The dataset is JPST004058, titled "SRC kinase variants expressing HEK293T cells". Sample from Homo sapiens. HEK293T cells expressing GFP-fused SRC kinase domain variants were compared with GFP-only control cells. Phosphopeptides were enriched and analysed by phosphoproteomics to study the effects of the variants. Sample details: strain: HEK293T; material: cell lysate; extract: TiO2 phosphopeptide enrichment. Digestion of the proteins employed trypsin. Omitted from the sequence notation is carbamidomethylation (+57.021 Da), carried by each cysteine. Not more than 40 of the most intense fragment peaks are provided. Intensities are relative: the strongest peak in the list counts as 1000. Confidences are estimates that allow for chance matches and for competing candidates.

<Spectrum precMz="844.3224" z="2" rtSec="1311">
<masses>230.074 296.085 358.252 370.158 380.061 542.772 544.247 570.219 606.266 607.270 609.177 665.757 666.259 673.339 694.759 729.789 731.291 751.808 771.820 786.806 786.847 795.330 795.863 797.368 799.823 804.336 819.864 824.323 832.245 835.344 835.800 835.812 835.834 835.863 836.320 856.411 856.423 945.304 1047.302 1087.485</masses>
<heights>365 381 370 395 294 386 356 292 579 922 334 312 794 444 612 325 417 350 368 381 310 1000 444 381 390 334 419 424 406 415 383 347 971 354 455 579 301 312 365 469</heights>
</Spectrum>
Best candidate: DNAGY[+79.9663]CALHEACAR
How sure: firm
Alternative assignments: none in contention
Theoretical neutral mass: 1686.6280 Da; Precursor error: +1.3 ppm; Intensity explained: 33%; Bonds covered: 7 of 13; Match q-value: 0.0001; Protein match: BCL-6 corepressor (BCOR, Q6W2J9); Protein's organism: Homo sapiens; Order not fixed by the main ion series: A3-G4, C6-A7, E10-R14
Ions assigned: y5+ 606.266, y7+ 856.411, y9+ 1087.485, y9++ 544.247, y10++ 665.757, y12++ 729.789, y13++ 786.806, b2+ 230.074, b7+ 832.245, b8+ 945.304, prec-H3PO4++ 795.330, prec-NH3++ 835.812, prec-NH3++ 13C 836.320